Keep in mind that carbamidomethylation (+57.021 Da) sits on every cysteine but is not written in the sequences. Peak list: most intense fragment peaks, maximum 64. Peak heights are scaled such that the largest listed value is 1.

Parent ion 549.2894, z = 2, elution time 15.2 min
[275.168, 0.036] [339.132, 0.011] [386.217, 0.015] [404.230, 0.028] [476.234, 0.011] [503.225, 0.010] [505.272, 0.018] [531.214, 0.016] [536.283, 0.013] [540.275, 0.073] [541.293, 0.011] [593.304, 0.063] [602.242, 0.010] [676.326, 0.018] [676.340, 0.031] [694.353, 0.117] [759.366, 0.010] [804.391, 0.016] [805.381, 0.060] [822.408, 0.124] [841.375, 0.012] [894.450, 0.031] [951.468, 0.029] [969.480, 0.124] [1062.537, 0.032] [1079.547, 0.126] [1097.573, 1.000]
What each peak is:
275.17  y3
536.28  y6
593.30  y7
694.35  y8
822.41  y9
969.48  y10
404.23  b3
505.27  b4
676.34  b7
894.45  b9
951.47  b10
476.23  b10²⁺
804.39  y9-H2O
805.38  y9-NH3
386.22  b3-H2O
1097.57  precursor
First choice: KFQTGGGFAGK
Confidence: firm, 99%
Mods: none | Elemental formula: C50H76N14O14 | Theoretical neutral mass: 1096.5665 Da | Precursor mass error: -2.1 ppm | Backbone bonds with an ion: 9 of 10

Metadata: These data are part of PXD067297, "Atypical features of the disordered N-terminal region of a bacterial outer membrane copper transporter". Sample origin: Caulobacter vibrioides NA1000. Conditions of this sample: strain: NA1000; medium: PYE. Enzyme: trypsin. Instrument for these spectra: timsTOF Pro.